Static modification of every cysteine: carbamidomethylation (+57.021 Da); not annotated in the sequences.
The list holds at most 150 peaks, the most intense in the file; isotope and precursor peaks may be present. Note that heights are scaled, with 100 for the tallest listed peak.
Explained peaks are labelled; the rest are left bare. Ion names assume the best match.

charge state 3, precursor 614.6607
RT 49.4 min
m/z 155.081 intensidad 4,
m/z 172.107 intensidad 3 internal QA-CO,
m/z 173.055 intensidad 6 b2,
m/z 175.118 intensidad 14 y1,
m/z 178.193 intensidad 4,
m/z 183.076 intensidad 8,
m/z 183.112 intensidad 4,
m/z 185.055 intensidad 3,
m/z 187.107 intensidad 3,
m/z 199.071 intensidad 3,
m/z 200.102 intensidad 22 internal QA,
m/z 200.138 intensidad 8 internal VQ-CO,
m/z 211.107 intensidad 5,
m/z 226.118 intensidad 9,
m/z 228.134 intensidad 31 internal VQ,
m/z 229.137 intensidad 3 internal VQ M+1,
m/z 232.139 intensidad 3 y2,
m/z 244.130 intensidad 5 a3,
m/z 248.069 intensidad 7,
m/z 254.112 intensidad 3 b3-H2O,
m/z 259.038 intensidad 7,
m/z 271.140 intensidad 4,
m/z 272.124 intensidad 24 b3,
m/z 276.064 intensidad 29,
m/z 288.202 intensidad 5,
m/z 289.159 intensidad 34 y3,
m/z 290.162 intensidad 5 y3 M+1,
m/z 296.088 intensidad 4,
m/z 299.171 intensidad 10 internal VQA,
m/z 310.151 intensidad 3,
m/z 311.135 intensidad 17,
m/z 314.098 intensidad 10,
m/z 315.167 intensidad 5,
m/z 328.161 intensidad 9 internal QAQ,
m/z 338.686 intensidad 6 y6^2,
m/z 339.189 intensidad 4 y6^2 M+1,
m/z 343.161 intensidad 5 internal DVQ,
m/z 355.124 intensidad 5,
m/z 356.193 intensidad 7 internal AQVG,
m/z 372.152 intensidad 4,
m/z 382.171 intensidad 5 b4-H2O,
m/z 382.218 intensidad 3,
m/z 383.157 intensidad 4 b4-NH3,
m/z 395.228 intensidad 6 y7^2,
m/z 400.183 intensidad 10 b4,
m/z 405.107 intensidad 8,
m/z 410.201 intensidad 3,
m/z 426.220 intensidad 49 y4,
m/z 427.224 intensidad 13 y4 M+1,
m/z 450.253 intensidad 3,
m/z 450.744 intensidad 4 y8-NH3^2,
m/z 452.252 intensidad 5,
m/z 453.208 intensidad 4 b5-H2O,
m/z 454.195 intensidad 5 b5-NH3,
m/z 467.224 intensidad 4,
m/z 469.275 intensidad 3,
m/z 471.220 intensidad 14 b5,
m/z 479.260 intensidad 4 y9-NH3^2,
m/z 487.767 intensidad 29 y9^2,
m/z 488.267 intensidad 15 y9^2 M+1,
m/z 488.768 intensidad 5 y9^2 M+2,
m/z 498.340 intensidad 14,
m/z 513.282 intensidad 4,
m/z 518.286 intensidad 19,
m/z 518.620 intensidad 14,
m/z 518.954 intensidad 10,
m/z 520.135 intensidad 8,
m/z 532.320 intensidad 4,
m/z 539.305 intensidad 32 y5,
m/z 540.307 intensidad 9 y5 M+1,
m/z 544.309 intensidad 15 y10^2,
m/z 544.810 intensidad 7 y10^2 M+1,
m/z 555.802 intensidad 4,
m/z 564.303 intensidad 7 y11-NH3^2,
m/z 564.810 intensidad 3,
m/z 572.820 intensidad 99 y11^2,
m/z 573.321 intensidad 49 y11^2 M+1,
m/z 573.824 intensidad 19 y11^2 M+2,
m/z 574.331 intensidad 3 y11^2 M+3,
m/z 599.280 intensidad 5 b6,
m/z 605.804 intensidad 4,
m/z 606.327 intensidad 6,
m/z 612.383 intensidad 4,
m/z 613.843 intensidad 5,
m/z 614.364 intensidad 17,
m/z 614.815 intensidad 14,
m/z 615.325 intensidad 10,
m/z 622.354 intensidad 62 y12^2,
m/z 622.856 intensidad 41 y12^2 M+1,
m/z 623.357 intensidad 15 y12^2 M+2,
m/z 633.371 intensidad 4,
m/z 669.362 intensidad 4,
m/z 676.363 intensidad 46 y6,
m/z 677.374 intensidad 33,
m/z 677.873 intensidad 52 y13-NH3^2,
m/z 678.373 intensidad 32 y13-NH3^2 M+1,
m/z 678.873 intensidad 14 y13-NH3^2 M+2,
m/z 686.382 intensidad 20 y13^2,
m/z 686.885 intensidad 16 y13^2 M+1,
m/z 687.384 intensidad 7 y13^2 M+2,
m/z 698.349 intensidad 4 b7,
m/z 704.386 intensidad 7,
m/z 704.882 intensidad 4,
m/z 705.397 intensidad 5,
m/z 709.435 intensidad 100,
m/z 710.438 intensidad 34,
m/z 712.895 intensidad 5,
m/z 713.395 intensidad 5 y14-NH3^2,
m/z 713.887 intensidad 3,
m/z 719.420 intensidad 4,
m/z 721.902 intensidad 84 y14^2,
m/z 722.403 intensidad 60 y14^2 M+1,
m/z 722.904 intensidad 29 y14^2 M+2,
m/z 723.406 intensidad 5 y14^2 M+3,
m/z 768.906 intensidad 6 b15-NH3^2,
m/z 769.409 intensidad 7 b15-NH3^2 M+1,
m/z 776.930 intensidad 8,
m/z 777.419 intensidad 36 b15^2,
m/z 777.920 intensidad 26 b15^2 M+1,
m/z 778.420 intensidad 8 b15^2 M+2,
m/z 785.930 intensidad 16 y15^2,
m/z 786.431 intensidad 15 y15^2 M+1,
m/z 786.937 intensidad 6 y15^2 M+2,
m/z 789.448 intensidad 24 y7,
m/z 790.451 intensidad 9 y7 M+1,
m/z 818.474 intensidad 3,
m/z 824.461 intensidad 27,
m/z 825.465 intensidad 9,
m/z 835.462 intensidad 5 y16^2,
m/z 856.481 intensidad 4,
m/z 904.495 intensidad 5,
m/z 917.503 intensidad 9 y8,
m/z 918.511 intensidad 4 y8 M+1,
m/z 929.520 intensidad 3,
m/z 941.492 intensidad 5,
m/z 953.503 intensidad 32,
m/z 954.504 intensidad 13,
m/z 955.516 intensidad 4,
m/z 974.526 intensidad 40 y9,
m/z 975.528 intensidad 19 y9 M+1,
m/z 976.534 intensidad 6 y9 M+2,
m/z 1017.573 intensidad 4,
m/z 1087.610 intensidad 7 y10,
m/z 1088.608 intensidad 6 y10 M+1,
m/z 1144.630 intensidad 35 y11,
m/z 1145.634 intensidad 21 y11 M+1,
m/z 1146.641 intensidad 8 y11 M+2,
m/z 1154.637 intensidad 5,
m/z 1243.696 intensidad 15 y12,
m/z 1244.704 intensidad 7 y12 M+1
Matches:
* GDVQAQVGLGQLHLHGGR: very high, 99%
Mods: none
Formula: C78H128N28O24
Calculated mass: 1840.9656 Da
Intensity explained: 69%
Bond coverage: 16 of 17
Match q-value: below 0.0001
From protein: Protein sel-1 homolog 1 (SEL1L, Q9UBV2)
Neutral mass: 1840.960 Da
Residues whose order the peaks leave open: G1-D2
Further peaks fit a co-eluting peptide: DCEDPNPLIR [z=2] - b2 276.064 | y2 288.202 | b3 405.107 | y4 498.340 | b4 520.135 | y5 612.383 | y6 709.435 | y7 824.461 | y8 953.503

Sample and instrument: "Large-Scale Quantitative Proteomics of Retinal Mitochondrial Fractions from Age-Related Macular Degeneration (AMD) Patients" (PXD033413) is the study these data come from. The analysed material came from Homo sapiens. The sample: material: retinal pigment epithelium, organelle-enriched fraction; clinical group: no AMD (Minnesota Grading System stage 1). Peptides were generated by digestion with trypsin. The instrument was Orbitrap Fusion Lumos.